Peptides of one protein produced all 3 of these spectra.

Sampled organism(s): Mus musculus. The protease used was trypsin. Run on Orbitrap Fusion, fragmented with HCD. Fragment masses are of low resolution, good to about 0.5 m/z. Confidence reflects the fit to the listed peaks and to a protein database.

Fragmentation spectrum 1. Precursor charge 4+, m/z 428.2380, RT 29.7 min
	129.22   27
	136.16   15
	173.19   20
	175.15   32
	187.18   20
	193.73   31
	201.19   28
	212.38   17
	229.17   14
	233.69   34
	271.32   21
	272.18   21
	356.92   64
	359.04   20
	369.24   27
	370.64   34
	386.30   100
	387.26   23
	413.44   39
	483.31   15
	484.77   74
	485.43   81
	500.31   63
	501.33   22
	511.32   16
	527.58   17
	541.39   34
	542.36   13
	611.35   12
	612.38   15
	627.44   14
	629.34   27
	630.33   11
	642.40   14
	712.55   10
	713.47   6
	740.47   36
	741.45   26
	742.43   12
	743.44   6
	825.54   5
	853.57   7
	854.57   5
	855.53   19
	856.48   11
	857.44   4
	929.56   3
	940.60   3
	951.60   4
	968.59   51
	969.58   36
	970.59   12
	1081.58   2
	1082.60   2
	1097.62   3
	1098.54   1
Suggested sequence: RKGVEGLIDIENPNR (prob. 99%)
Fragment assignments: 175.15 y(1); 386.30 y(3); 193.73 y(3)²⁺; 500.31 y(4); 629.34 y(5); 742.43 y(6); 627.44 b(6); 740.47 b(7); 370.64 b(7)²⁺; 853.57 b(8); 968.59 b(9); 484.77 b(9)²⁺; 1081.58 b(10); 541.39 b(10)²⁺; 369.24 y(3)-NH3; 483.31 y(4)-NH3; 611.35 y(5)-H2O; 612.38 y(5)-NH3; 951.60 b(9)-NH3; 129.22 a(1); 825.54 a(8); 940.60 a(9); 387.26 y(3) isotope; 501.33 y(4) isotope; 630.33 y(5) isotope; 743.44 y(6) isotope; 854.57 b(8) isotope; 969.58 b(9) isotope

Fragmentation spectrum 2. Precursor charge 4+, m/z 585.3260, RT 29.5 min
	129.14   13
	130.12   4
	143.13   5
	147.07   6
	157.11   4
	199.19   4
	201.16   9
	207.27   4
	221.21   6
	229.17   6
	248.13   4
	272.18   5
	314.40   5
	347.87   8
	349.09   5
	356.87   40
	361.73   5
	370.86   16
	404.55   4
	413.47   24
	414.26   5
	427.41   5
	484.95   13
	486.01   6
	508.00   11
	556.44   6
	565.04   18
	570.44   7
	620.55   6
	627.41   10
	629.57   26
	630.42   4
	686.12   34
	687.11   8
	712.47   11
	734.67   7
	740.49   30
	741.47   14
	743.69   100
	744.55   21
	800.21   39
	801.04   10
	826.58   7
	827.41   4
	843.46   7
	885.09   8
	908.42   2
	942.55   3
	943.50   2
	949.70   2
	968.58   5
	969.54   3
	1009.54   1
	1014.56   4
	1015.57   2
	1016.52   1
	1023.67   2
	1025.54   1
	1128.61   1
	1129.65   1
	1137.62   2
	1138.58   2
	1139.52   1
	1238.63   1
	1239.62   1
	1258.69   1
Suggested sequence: RKGVEGLIDIENPNRVAQTTK (prob. 99%)
Fragment assignments: 147.07 y(1); 248.13 y(2); 1014.56 y(9); 508.00 y(9)²⁺; 1128.61 y(10); 565.04 y(10)²⁺; 629.57 y(11)²⁺; 686.12 y(12)²⁺; 743.69 y(13)²⁺; 800.21 y(14)²⁺; 885.09 y(16)²⁺; 143.13 b(2)²⁺; 221.21 b(4)²⁺; 570.44 b(5); 627.41 b(6); 740.49 b(7); 370.86 b(7)²⁺; 427.41 b(8)²⁺; 968.58 b(9); 484.95 b(9)²⁺; 620.55 y(11)-H2O²⁺; 413.47 a(4); 712.47 a(7); 129.14 a(1) or y(1)-H2O; 741.47 b(7) isotope; 969.54 b(9) isotope; 1015.57 y(9) isotope

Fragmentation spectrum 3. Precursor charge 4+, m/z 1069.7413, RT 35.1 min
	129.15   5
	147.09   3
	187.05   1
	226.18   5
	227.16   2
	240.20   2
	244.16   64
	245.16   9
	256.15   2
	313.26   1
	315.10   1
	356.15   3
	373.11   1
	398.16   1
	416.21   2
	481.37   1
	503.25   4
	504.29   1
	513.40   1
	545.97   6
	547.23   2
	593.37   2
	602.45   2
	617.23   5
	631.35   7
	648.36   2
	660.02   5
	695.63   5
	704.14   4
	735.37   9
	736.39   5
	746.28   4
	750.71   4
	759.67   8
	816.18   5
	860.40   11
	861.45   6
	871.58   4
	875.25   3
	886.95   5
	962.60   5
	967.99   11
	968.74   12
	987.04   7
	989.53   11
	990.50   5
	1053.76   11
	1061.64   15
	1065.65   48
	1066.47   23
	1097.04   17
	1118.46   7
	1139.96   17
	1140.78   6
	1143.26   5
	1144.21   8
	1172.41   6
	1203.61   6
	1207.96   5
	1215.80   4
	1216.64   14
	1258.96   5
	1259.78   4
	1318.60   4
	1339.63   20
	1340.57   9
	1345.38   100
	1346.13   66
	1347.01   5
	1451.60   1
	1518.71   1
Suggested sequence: VRQYTSPEEIDAQLQAEKQKANEEDEQEEGGDGASGDPK (prob. 99%)
Fragment assignments: 147.09 y(1); 244.16 y(2); 416.21 y(4); 503.25 y(5); 746.28 y(8); 860.40 y(10); 989.53 y(11); 1118.46 y(12); 256.15 b(2); 547.23 b(4); 648.36 b(5); 735.37 b(6); 545.97 b(9)²⁺; 1203.61 b(10); 602.45 b(10)²⁺; 1318.60 b(11); 660.02 b(11)²⁺; 1053.76 b(27)³⁺; 1139.96 b(29)³⁺; 1345.38 b(37)³⁺; 129.15 y(1)-H2O; 226.18 y(2)-H2O; 356.15 a(3); 504.29 y(5) isotope; 736.39 b(6) isotope; 861.45 y(10) isotope; 990.50 y(11) isotope

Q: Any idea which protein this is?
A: 28 kDa heat- and acid-stable phosphoprotein (Pdap1, Q3UHX2).

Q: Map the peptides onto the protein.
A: VRQYTSPEEIDAQLQAEKQKANEEDEQEEGGDGASGDPK (14-52), RKGVEGLIDIENPNR (74-88), RKGVEGLIDIENPNRVAQTTK (74-94).

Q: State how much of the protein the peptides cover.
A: They cover 60 of 181 residues (33%).